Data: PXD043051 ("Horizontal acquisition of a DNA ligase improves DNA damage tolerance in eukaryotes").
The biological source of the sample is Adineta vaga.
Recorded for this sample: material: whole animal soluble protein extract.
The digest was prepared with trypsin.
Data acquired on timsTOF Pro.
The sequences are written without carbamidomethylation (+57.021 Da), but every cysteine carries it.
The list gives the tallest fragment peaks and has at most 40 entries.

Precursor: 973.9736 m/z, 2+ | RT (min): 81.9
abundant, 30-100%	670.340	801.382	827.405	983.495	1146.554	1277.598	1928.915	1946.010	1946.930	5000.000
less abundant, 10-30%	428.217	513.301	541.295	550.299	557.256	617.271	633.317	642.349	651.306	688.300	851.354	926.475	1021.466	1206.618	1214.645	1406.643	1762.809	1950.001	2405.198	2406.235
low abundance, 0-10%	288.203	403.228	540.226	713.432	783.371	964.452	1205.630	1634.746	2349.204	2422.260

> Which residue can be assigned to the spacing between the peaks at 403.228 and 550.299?
Taking the difference yields 147.071, in agreement with phenylalanine (F), residue mass 147.068.

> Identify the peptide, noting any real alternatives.
IAQDLEMYGVNYFDIR
P(correct): 99%
Other candidates: -

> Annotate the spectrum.
288.203 is y2 +IR | 403.228 is y3 +D | 550.299 is y4 +F | 827.405 is y6 +NY | 926.475 is y7 +V | 983.495 is y8 +G | 1146.554 is y9 +Y | 1277.598 is y10 +M | 1406.643 is y11 +E | 1634.746 is y13 +DL | 1762.809 is y14 +Q | 428.217 is b4 | 541.295 is b5 +L | 670.340 is b6 +E | 801.382 is b7 +M | 964.452 is b8 +Y | 1021.466 is b9 +G | 783.371 is b7-H2O | 513.301 is a5 | 642.349 is a6 | 1946.930 is parent

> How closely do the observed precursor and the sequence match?
The calculated m/z is 973.9695, so the error is +4.2 ppm.

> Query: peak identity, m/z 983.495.
The ion observed at m/z 983.495 is y8. It represents the last 8 residues (GVNYFDIR), charge 1+.